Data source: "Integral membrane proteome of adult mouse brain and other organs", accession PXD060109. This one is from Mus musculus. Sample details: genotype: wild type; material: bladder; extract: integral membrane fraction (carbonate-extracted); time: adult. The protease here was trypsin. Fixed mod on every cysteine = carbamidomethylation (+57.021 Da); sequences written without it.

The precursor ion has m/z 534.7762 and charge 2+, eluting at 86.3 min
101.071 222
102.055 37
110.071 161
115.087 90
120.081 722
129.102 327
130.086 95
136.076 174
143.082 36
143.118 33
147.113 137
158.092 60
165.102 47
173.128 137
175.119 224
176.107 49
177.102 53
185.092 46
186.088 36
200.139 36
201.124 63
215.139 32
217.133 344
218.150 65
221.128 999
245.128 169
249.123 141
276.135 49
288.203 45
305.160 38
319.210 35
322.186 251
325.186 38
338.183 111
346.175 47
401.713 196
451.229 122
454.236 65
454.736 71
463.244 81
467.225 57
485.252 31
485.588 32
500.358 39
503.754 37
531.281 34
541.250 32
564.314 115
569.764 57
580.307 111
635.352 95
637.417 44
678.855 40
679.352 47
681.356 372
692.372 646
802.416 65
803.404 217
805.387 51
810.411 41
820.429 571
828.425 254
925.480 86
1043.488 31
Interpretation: TFQGALEFR, probability 0.99
Modified residues: none; Chemical formula: C49H73N13O14; Bond coverage: 7 of 8; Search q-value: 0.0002; Species: Mus musculus; Observed mass: 1067.538 Da
Ions assigned:
- Imm-Q, 101.071
- Imm-E, 102.055
- Imm-F, 120.081
- y1-NH3, 158.092
- y1, 175.119
- internal QG, 186.088
- a2, 221.128
- b2, 249.123
- internal FQ, 276.135
- y2-NH3, 305.160
- y2, 322.186
- y7-H2O++, 401.713
- y3, 451.229
- y4, 564.314
- y5, 635.352
- y6, 692.372
- y7-H2O, 802.416
- y7-NH3, 803.404
- y7, 820.429